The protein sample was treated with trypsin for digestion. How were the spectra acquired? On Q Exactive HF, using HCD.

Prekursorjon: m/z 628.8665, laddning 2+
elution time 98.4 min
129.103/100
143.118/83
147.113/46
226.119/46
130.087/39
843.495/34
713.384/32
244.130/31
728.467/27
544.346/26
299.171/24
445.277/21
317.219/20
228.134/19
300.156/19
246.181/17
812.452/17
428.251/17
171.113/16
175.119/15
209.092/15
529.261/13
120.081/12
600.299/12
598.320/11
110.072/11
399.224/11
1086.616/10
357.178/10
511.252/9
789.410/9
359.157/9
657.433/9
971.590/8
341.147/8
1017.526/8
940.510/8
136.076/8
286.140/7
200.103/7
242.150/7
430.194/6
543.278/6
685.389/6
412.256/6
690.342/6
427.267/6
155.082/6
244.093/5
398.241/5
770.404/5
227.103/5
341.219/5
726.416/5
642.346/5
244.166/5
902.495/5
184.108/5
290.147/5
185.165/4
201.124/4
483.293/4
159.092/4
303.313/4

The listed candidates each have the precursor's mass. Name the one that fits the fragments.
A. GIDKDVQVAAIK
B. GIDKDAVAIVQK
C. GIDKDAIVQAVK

C, which is GIDKDAIVQAVK. Compare the matched b and y ions: 8 for A, 11 for B and 17 for C.

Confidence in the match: 0.99
Annotated peaks: 129.103 = y_1-H2O; 130.087 = y_1-NH3; 143.118 = a_2; 147.113 = y_1; 171.113 = b_2; 200.103 = internal QA; 228.134 = internal VQ; 244.130 = internal DK; 246.181 = y_2; 286.140 = b_3; 299.171 = internal VQA; 300.156 = internal DAI; 317.219 = y_3; 341.219 = internal IVQ; 359.157 = internal DKD; 398.241 = internal VQAV; 399.224 = internal DAIV; 412.256 = internal AIVQ; 427.267 = y_4-H2O; 428.251 = y_4-NH3; 430.194 = internal DKDA; 445.277 = y_4; 511.252 = b_5-H2O; 529.261 = b_5; 544.346 = y_5; 600.299 = b_6; 657.433 = y_6; 685.389 = a_7; 713.384 = b_7; 728.467 = y_7; 812.452 = b_8; 843.495 = y_8; 940.510 = b_9; 971.590 = y_9; 1086.616 = y_10